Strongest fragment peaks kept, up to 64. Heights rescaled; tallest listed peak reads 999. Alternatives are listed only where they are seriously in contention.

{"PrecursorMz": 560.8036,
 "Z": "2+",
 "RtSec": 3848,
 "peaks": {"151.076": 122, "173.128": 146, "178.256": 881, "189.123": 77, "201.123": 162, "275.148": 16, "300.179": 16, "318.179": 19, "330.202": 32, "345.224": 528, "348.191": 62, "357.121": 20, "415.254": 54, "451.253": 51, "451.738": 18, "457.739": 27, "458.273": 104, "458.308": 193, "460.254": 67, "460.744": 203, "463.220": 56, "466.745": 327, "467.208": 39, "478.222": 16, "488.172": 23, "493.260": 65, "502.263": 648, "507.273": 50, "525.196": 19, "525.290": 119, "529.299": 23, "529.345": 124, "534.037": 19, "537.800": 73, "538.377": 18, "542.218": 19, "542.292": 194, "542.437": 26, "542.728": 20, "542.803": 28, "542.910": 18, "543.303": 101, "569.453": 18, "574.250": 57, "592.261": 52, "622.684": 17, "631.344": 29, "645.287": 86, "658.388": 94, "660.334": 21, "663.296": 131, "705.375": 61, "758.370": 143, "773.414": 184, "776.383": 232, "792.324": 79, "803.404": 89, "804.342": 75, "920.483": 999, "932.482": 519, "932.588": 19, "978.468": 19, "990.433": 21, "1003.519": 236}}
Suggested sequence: TVFDEAIRAV (prob. 0.99)
Precursor mass error: +0.2 ppm
Intensity explained: 67%
Bonds covered: 8 of 9
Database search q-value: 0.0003
Precursor neutral mass: 1119.593 Da
Marked peaks: {"920.483": "y8", "502.263": "b9^2+", "345.224": "y3", "932.482": "b8", "466.745": "b8^2+", "1003.519": "b9", "776.383": "b7", "460.744": "y8^2+", "458.308": "y4", "773.414": "y7", "201.123": "b2", "173.128": "a2", "758.370": "b7-18", "663.296": "b6", "529.345": "y5", "658.388": "y6", "645.287": "b6-18", "189.123": "y2", "493.260": "b9-18^2+", "348.191": "b3", "574.250": "b5-18", "463.220": "b4", "592.261": "b5", "457.739": "b8-18^2+", "451.738": "y8-18^2+"}
Further peaks fit a co-eluting peptide: AVFPDDM(+15.99)PTL (2+), giving b3 318.179, y3 330.202, b7 792.324, y7 804.342

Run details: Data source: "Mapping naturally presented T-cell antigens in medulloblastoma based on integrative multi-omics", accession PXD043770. Material from Homo sapiens was analysed. Recorded for this sample: material: brain tumor tissue; clinical group: medulloblastoma; extract: HLA class I immunoprecipitation (W6/32). Protease treatment was omitted before the peptides were measured. The peptide ions were fragmented by CID; the mass spectrometer was Orbitrap Fusion Lumos.